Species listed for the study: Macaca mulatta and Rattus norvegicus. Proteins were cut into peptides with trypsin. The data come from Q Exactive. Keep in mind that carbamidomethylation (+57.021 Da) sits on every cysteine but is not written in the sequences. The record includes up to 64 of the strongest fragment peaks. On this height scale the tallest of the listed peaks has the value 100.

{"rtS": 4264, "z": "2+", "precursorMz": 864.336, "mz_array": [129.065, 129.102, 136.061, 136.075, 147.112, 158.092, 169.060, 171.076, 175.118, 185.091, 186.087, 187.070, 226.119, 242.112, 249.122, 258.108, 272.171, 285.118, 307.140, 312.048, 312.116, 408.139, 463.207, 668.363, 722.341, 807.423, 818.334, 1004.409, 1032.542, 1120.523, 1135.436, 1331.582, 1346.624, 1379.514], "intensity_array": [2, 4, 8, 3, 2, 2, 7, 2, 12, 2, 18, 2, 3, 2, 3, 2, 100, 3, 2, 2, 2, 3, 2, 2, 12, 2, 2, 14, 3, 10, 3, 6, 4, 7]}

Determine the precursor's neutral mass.
Take the m/z, subtract 1.00728, multiply what remains by 2, and you get 1726.657 Da.

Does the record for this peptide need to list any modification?
No, none to report.

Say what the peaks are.
* 175.118 = y1
* 272.171 = y2
* 818.334 = y7
* 1004.409 = y9
* 1135.436 = y10
* 1379.514 = y12
* 186.087 = b2
* 169.060 = b2-NH3
* 158.092 = a2
* 187.070 = int(GE)
* 408.139 = int(YDE)
* 136.075 = imm Y

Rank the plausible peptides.
GQYDEMGENMADDPR
ID confidence: confident

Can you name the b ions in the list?
b2.

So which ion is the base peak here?
It is y2 at m/z 272.171: the last 2 residues (PR), charge 1+.

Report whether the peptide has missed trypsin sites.
No site was missed.

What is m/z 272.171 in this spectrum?
m/z 272.171, ion y2, the last 2 residues (PR), charge 1+.